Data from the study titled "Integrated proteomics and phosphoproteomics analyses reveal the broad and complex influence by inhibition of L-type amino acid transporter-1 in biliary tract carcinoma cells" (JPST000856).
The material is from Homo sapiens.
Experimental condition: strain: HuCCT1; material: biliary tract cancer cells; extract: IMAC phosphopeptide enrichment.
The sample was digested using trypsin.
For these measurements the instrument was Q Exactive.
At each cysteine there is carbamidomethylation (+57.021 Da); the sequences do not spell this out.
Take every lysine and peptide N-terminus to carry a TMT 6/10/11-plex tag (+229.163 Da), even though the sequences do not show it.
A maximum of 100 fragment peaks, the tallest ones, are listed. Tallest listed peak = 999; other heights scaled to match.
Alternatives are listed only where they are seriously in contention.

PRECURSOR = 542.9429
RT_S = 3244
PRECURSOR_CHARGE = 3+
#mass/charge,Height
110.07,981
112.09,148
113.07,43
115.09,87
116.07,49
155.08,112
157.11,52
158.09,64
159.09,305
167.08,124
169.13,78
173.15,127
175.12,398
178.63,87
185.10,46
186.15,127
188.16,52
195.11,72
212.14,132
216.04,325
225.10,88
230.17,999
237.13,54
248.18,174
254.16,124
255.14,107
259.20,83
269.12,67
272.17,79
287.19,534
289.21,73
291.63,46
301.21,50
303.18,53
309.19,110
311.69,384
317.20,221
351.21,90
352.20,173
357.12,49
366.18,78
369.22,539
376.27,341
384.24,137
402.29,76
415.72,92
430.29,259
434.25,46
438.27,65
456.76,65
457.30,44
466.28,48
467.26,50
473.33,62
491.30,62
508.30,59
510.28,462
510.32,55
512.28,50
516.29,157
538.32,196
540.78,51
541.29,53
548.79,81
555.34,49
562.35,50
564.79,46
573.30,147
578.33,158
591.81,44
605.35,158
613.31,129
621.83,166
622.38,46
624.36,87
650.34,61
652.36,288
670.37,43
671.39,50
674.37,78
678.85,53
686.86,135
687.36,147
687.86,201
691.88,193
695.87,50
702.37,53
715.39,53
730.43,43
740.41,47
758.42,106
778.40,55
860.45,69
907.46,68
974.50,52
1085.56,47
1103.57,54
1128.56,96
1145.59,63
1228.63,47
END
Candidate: GPPGNWS[Phospho]PRPPR
Match confidence: firm, 99%
Modifications: phosphorylation on S7; Elemental formula: C67[13C]4H109N21[15N]O20P; Matched intensity: 47%; Cleavages seen: 8 of 11; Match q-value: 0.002; Protein match: Sequestosome-1 (SQSTM1, Q13501); Precursor neutral mass: 1625.807 Da; Specificity: one end was not made by the enzyme; Order not shown by the fragments: P3-G4, W6-S7, P8-R9
Peaks accounted for: 230.17 is cleaved tag; 369.22 is y3; 287.19 is b1; 510.28 is precursor-H3PO4³⁺; 175.12 is y1; 311.69 is y5²⁺; 159.09 is W immonium; 652.36 is b5; 538.32 is b4; 352.20 is y3-NH3; 621.83 is y11-H3PO4²⁺; 605.35 is y5-NH3; 112.09 is R-NH3 immonium; 573.30 is y10-H3PO4²⁺; 384.24 is b2; 254.16 is y2-H2O; 255.14 is y2-NH3; 351.21 is y3-H2O; 624.36 is a5; 259.20 is a1; 272.17 is y2; 366.18 is internal PPGN; 907.46 is b7-H3PO4; 269.12 is internal PGN; 158.09 is y1-NH3; 1145.59 is y10-H3PO4; 508.30 is y4-NH3; 510.32 is a4; 303.18 is y5-NH3²⁺; 157.11 is y1-H2O; 622.38 is y5